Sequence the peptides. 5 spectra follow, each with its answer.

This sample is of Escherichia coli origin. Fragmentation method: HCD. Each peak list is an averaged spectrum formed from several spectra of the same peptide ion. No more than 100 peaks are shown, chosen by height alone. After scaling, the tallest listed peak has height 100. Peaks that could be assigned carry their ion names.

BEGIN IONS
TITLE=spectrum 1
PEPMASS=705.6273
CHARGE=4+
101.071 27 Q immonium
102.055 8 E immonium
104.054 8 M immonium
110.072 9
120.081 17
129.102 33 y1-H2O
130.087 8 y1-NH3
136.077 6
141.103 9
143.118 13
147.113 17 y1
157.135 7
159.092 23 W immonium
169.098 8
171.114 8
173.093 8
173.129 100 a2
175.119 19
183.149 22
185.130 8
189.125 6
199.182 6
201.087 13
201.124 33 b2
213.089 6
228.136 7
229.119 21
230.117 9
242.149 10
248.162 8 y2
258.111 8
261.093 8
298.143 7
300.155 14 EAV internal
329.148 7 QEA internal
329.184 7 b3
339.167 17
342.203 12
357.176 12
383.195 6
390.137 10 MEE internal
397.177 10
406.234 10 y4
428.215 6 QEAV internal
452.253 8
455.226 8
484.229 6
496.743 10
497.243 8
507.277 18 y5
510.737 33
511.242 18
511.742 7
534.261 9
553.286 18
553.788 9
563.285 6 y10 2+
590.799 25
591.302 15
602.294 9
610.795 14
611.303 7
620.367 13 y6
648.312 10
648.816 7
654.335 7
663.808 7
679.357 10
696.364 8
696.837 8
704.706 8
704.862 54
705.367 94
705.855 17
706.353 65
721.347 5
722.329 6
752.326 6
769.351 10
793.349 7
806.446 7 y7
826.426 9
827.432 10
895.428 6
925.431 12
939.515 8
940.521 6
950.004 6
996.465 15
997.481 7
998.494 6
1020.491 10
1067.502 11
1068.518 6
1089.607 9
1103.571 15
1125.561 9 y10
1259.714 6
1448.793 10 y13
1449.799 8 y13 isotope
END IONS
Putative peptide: SLQEAVMEEIIKPILPAEWLTSATK, carrying a sodium ion in place of a proton (+21.982 Da) at an undetermined site
Reliability: good

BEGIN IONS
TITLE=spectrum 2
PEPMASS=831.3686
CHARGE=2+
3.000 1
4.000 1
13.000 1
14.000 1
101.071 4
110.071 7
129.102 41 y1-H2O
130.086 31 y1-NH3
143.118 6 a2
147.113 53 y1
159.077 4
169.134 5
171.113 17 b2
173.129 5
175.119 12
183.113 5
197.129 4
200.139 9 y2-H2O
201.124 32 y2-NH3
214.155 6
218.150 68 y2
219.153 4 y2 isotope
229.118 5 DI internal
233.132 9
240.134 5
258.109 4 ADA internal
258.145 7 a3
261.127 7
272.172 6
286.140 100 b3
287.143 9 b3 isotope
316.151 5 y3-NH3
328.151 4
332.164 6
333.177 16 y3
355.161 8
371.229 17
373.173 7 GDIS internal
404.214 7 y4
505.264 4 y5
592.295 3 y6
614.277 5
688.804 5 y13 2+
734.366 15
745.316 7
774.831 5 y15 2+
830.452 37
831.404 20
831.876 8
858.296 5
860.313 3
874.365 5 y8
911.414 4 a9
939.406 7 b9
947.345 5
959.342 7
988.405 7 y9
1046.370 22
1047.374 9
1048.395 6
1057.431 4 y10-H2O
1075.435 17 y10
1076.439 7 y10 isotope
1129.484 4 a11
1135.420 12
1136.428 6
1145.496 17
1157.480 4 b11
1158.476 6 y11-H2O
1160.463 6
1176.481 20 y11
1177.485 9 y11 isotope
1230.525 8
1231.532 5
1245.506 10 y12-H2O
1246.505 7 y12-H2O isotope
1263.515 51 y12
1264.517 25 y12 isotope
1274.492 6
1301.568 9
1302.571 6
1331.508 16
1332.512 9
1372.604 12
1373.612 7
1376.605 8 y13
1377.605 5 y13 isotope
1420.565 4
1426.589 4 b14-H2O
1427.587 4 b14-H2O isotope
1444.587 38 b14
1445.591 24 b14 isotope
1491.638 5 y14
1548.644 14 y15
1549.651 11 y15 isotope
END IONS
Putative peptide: IGDISTSNEMSTADAK plus a sodium ion in place of a proton (+21.982 Da), site not determined
Reliability: firm

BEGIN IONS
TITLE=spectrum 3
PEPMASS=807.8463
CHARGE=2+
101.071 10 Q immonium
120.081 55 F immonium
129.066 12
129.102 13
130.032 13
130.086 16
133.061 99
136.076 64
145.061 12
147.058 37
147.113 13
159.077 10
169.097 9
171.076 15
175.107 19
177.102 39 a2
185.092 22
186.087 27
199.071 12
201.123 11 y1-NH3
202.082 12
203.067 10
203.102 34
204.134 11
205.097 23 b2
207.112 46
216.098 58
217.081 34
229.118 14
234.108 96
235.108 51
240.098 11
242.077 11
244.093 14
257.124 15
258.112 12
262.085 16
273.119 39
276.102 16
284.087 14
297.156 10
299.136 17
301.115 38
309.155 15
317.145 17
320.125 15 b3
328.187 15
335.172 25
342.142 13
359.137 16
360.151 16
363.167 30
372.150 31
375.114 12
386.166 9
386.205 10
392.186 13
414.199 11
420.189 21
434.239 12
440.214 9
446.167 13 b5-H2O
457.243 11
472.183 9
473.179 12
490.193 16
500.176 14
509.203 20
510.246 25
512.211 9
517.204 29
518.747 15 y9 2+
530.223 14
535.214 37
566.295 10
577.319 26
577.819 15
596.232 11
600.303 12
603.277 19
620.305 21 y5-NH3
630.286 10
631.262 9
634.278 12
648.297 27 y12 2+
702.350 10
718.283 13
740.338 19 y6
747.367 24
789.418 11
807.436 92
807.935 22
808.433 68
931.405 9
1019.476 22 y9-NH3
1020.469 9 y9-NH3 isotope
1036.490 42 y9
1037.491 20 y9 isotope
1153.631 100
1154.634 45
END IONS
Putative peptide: GFDSGDPAQCNTFGK[Propionamide]
Reliability: good

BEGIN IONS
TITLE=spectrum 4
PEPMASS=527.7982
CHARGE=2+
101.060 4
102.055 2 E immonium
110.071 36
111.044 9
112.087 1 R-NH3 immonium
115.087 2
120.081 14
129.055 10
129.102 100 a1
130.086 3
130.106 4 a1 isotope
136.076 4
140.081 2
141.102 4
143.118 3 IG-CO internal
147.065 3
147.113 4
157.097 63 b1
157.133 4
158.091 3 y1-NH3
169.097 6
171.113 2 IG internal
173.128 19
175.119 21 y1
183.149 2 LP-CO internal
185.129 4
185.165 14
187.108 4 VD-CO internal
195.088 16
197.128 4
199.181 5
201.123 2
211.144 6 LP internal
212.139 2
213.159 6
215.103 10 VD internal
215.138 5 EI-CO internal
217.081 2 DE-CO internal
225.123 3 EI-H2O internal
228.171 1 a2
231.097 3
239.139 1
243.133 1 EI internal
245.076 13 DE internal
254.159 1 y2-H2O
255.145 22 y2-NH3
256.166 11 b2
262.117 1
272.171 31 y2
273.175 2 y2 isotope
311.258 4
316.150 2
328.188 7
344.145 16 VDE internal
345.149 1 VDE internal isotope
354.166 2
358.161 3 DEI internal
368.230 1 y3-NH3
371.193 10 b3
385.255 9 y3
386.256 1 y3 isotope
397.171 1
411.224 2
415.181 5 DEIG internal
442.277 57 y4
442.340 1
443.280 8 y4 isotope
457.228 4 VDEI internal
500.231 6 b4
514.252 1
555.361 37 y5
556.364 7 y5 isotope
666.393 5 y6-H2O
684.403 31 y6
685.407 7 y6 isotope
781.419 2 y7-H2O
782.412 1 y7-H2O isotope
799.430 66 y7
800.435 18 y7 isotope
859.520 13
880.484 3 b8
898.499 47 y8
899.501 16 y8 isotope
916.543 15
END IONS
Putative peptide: [Carbamyl]-IVDEIGLPR
Reliability: firm

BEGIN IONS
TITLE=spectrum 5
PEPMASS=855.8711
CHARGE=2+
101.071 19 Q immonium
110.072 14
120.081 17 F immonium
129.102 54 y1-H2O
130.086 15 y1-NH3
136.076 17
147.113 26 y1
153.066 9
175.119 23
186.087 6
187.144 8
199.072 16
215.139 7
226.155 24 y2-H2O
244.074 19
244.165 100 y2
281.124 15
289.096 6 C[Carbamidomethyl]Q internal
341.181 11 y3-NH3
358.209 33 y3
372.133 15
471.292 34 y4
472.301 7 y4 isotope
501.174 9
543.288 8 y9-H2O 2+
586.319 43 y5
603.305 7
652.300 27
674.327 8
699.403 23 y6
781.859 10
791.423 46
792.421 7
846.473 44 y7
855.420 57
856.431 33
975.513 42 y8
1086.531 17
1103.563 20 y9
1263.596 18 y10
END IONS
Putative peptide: [Succinyl]-DMTC[Carbamidomethyl]QEFIDLNPK
Reliability: firm